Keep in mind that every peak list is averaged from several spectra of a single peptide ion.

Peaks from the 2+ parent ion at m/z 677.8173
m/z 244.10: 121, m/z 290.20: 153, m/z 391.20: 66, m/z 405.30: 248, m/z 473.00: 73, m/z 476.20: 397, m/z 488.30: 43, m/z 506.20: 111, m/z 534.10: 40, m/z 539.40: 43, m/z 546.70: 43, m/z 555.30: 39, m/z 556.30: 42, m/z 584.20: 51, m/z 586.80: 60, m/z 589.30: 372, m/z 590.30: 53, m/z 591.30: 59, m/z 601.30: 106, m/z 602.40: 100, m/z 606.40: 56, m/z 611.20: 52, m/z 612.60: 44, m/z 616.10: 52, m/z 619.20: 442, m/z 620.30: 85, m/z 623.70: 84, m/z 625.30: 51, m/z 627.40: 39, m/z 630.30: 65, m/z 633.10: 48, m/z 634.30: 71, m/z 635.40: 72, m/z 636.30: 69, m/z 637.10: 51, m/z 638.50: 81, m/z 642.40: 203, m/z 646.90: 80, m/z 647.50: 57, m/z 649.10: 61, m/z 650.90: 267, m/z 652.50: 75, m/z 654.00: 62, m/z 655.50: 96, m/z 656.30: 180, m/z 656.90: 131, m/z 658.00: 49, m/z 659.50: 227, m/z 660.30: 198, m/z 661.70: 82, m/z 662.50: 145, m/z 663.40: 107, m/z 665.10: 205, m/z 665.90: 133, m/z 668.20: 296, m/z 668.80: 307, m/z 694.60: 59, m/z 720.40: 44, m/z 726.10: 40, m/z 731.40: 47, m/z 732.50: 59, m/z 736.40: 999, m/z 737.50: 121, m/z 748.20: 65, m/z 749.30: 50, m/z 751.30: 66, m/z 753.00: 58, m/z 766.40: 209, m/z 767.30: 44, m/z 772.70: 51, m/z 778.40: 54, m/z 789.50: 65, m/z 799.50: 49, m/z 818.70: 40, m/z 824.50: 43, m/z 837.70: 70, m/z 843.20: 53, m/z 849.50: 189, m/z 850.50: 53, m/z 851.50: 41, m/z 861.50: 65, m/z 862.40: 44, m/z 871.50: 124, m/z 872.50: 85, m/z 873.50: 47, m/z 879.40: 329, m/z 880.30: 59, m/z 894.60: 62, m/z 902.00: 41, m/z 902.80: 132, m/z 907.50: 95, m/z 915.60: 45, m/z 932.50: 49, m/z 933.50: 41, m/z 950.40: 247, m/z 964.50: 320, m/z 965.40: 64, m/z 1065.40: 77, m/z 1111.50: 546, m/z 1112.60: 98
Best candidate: DQFDIFLADDR
Match probability: 99%
Molecular formula: C60H87N15O21 | Share of listed intensity explained: 51% | Bonds covered: 8 of 10 | Protein match: Putative ribosome biogenesis protein C8F11.04 (SPAC8F11.04, Q9UT32) | Protein's organism: Schizosaccharomyces pombe | Order taken from the database: D1-Q2, D10-R11
Fragment annotation:
m/z 244.10: b2
m/z 290.20: y2
m/z 391.20: b3
m/z 405.30: y3
m/z 476.20: y4
m/z 506.20: b4
m/z 589.30: y5
m/z 590.30: y5 isotope
m/z 591.30: a5
m/z 601.30: b5-H2O
m/z 619.20: b5
m/z 620.30: b5 isotope
m/z 668.80: precursor-H2O++
m/z 736.40: y6
m/z 737.50: y6 isotope
m/z 766.40: b6
m/z 767.30: b6 isotope
m/z 849.50: y7
m/z 850.50: y7 isotope
m/z 861.50: b7-H2O
m/z 879.40: b7
m/z 880.30: b7 isotope
m/z 932.50: b8-H2O
m/z 950.40: b8
m/z 964.50: y8
m/z 965.40: y8 isotope
m/z 1111.50: y9
m/z 1112.60: y9 isotope

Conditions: Species: Schizosaccharomyces pombe. Fragmentation technique: CID. Fragment tolerance: 0.5 m/z.